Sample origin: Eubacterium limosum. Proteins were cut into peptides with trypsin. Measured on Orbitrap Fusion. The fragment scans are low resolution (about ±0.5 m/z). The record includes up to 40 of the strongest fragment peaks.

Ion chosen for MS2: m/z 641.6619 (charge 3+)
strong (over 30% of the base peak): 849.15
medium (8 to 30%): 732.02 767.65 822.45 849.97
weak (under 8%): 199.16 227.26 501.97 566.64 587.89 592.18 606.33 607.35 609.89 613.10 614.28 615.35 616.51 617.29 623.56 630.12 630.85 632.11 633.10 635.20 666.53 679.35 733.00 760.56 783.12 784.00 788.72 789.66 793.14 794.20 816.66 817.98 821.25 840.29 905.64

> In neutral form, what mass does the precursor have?
1921.964 Da [(m/z − 1.00728) × 3].

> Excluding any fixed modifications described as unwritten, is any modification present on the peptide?
No, none to report.

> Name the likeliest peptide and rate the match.
ILYAMSELGMTPDKPTR
Certainty: near certain, 99%
Also possible: none in contention

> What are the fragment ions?
199.16 is a2; 227.26 is b2; 501.97 is y9^2+; 592.18 is b5; 666.53 is y12^2+; 679.35 is b6; 732.02 is y13^2+; 767.65 is y14^2+; 849.15 is y15^2+; 905.64 is y16^2+

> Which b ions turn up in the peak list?
b2, b5 and b6.